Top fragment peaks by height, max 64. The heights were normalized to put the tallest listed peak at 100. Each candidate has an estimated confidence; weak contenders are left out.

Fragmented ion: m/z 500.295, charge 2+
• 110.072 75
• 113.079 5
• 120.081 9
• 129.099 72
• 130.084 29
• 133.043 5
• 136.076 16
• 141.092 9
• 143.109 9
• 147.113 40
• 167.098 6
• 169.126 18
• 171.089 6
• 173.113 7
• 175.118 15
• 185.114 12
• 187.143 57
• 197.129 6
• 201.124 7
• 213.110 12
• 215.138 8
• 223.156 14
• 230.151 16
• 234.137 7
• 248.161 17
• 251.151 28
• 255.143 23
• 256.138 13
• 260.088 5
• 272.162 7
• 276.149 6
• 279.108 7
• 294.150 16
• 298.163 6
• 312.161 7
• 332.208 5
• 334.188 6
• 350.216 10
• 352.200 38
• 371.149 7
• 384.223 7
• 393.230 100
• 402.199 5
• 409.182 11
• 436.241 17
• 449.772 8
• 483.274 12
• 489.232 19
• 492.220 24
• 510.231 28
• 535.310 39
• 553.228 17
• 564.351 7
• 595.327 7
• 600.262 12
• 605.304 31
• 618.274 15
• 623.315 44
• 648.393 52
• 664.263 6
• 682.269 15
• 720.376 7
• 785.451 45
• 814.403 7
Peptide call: TLHLVSTTK
Est. probability: 0.99
Modified residues: none | Molecular formula: C44H78N12O14 | Cleavages seen: 7 of 8 | Protein: Apolipoprotein B-100 (APOB, P04114) | Position in protein: 941-949 | Species: Homo sapiens | Neutral mass: 998.575 Da | Order not fixed by the main ion series: S6-T7
Annotated peaks: imm. H 110.07, y1-NH3 130.08, y1 147.11, a2 187.14, b2-H2O 197.13, b2 215.14, internal LH-CO 223.16, y2-H2O 230.15, y2 248.16, internal LH 251.15, b3-H2O 334.19, internal HLV 350.22, b3 352.20, y7-H2O++ 384.22, y7++ 393.23, y4 436.24, y8++ 449.77, y5 535.31, b5 564.35, y6 648.39, y7 785.45

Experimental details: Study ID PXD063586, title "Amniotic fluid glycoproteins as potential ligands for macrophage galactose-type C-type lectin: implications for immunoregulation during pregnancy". This sample is of Homo sapiens origin. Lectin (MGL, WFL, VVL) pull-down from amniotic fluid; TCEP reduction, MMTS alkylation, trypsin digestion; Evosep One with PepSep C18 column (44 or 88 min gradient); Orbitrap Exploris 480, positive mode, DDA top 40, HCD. The sample: material: amniotic fluid. Protease used: trypsin. Instrument for these spectra: Orbitrap Exploris 480.